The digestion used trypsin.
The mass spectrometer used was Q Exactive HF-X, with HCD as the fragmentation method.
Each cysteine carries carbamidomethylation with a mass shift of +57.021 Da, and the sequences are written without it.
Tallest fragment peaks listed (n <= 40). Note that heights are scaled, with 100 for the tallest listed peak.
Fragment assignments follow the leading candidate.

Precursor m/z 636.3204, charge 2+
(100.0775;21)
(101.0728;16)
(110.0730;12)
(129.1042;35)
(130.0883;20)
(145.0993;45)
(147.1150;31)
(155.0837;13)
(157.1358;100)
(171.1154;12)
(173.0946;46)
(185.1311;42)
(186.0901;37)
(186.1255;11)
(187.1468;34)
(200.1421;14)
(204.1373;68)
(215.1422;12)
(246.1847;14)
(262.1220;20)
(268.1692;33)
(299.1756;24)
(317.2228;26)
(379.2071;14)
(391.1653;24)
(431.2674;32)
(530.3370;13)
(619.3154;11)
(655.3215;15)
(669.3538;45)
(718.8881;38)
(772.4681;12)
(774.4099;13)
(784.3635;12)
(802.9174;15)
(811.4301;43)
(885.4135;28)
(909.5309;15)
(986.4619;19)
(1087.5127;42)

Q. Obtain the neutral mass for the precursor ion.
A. (m/z − 1.00728) × 2 = 1270.626 Da.

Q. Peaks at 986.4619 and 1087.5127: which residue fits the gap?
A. The step is 101.0508; threonine (T) has residue mass 101.0477 and matches it.

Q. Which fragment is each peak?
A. 129.1042: y1-H2O+ | 130.0883: y1-NH3+ | 147.1150: y1+ | 157.1358: a2+ | 185.1311: b2+ | 268.1692: b3-H2O+ | 379.2071: y3+ | 655.3215: y5+ | 784.3635: y6+ | 885.4135: y7+ | 986.4619: y8+ | 1087.5127: y9+

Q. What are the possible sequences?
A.
  AITTTEFETMK: 0.99
Likely interfering peptide: ATIGQVGNEQHELVNIGK [z=3] - 173.0946: b2+ | 204.1373: y2+ | 317.2228: y3+ | 431.2674: y4+ | 530.3370: y5+ | 772.4681: y7+ | 909.5309: y8+